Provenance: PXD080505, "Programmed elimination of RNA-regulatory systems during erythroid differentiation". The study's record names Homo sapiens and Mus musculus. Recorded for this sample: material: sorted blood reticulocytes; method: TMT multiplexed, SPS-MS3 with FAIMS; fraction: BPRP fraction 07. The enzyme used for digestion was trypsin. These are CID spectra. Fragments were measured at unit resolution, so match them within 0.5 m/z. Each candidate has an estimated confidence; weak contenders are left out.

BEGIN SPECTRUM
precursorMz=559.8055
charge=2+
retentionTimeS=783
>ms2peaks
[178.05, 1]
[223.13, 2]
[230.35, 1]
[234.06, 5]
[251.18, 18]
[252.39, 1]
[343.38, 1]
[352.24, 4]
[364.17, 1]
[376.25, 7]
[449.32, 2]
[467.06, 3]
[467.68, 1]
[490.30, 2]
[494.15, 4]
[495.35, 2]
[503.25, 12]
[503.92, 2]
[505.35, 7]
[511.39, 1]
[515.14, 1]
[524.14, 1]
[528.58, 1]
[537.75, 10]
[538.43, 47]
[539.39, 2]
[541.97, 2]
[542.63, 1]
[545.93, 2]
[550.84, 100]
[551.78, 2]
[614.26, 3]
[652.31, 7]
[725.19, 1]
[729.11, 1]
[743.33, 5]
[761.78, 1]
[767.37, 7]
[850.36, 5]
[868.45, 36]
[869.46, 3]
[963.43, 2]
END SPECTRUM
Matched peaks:
y1 +K(+229.16)	376.25
y2 +E	505.35
y3 +F	652.31
y4 +D	767.37
y5 +T	868.45
y6++ +H	503.25
b2 +IH	251.18
b3 +T	352.24
b4 +D	467.06
b5 +F	614.26
b6 +E	743.33
y5-H2O	850.36
b4-H2O	449.32
parent-H2O++	550.84
y5 iso1	869.46
Sequence: IHTDFEK(+229.16)
Estimated confidence: 99%
Lower-ranked matches: none in contention
PTMs: a TMT 6/10/11-plex tag on K7; Elemental formula: C48[13C]4H80N11[15N]O15; Theoretical neutral mass: 1117.5971 Da; Mass error: -0.6 ppm; Intensity explained: 68%; Bond coverage: 6 of 6; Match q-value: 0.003